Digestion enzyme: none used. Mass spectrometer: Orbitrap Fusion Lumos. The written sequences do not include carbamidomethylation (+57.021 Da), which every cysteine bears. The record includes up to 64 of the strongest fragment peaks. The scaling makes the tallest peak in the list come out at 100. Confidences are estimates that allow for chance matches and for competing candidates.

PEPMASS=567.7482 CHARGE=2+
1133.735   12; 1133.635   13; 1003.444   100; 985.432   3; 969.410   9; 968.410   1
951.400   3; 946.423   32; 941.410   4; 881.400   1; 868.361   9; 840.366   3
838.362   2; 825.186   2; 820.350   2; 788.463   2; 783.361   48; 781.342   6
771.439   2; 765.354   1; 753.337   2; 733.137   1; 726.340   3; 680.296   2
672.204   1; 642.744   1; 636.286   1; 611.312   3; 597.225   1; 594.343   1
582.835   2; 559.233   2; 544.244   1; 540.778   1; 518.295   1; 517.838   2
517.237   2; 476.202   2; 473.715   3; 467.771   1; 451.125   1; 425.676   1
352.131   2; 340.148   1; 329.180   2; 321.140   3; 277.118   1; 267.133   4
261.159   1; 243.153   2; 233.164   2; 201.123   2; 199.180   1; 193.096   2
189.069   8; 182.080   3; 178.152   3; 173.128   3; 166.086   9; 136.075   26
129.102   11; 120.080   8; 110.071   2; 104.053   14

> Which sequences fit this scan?
MGYGDRTSTF
Conf.: 0.99
Close rivals: -

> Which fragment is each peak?
104.053 [immonium M] | 120.080 [immonium F] | 136.075 [immonium Y] | 166.086 [y_1] | 189.069 [b_2] | 267.133 [y_2] | 352.131 [b_3] | 425.676 [b_8-H2O²⁺] | 473.715 [y_8²⁺] | 476.202 [b_9-H2O²⁺] | 559.233 [precursor-NH3²⁺] | 611.312 [y_5] | 726.340 [y_6] | 765.354 [y_7-H2O] | 783.361 [y_7] | 840.366 [a_8] | 868.361 [b_8] | 941.410 [a_9] | 946.423 [y_8] | 951.400 [b_9-H2O] | 969.410 [b_9] | 985.432 [y_9-H2O] | 1003.444 [y_9]

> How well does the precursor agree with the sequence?
The m/z should be 567.7479 in theory, so the error is +0.6 ppm.

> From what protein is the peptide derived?
Serine/threonine-protein kinase N1 (PKN1, Q16512, Homo sapiens), residues 766 to 775; the same sequence is also encoded elsewhere (other genes: 1).

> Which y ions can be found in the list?
y1, y2, y5, y6, y7, y8 and y9.

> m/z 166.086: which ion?
m/z 166.086 is y_1: the last residue (F), charge 1+.